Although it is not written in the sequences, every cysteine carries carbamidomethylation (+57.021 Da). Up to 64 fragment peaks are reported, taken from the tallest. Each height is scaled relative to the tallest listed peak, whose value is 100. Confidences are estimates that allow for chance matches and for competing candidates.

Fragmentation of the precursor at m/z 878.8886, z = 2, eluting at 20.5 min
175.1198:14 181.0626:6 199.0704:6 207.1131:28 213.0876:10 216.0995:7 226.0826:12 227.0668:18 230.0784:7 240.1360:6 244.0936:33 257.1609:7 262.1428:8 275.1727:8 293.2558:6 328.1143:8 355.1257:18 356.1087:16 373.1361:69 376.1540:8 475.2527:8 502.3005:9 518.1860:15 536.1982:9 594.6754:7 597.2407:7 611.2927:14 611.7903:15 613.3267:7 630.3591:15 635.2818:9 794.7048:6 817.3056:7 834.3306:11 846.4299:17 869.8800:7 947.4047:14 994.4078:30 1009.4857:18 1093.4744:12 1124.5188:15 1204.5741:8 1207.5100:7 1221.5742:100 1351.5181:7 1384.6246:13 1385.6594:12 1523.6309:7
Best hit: QDEYPDYTDQNIQK
Estimated probability: 0.99
Modifications: none
Molecular formula: C75H109N19O30
Calculated monoisotopic mass: 1755.7588 Da
Cleavages seen: 9 of 13
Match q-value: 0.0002
Neutral mass: 1755.763 Da
Residues the ladder does not order: Q1-D2, T8-D9, N11-I12, Q13-K14
Peaks accounted for: {"y10": 1221.5742, "b3": 373.1361, "b2": 244.0936, "y8": 1009.4857, "b3-18": 355.1257, "b2-17": 227.0668, "y7": 846.4299, "b3-17": 356.1087, "y5": 630.3591, "b4-18": 518.1860, "y9": 1124.5188, "y10^2 13C": 611.7903, "y10^2": 611.2927, "y11": 1384.6246, "b2-18": 226.0826, "internal-PD": 213.0876, "y4": 502.3005, "b4": 536.1982, "y2": 275.1727, "precursor-18^2": 869.8800, "y2-18": 257.1609, "a2": 216.0995, "b11-18": 1351.5181, "y5-17": 613.3267}

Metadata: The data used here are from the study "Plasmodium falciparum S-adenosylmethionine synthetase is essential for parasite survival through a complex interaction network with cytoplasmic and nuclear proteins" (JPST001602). The sample: organism: Plasmodium falciparum; strain: NF54; extract: streptavidin pull-down of biotinylated proteins; method: nanoLC-MS/MS Orbitrap Exploris 480 DDA positive mode. Proteins were subjected to digestion with trypsin. MS/MS fragmentation: HCD.